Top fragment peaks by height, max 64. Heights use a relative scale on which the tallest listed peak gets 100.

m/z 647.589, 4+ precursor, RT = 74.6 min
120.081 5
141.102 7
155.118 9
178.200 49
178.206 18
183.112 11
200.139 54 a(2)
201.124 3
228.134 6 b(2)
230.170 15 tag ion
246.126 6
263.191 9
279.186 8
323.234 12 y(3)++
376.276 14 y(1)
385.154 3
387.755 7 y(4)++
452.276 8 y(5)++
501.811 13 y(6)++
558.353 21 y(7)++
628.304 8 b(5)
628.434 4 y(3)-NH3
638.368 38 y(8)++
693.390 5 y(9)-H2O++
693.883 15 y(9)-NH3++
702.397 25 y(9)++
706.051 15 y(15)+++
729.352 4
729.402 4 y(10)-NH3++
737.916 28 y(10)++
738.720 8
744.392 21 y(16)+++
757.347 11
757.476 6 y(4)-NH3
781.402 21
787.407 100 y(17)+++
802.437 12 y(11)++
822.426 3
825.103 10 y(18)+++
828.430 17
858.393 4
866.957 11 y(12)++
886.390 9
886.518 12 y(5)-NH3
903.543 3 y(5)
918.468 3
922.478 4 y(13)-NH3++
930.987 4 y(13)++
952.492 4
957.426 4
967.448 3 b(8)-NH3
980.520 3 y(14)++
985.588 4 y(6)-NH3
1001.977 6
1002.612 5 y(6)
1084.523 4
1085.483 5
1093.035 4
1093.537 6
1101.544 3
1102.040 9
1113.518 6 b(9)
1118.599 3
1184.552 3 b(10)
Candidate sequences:
1. NIEDRVQEEAQC[Carbamidomethyl]LVEELRK[TMT6plex] (confidence 0.99)
Chemical formula: C105[13C]4H184N31[15N]O38S | Theoretical neutral mass: 2586.3275 Da | Share of listed intensity explained: 66% | Bonds covered: 17 of 18 | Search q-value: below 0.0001 | Residues the ladder does not order: L17-R18

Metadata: The sample material stems from Mus musculus. Sample details: run type: fraction series; material: liver; genotype: Hlcs floxed; time: 24 h fasted; tmt mix: eGFP-injected control and iCre-injected Hlcs liver knockout; fraction: 20. Proteolytic enzyme: trypsin. Instrument: Orbitrap Fusion Lumos, HCD.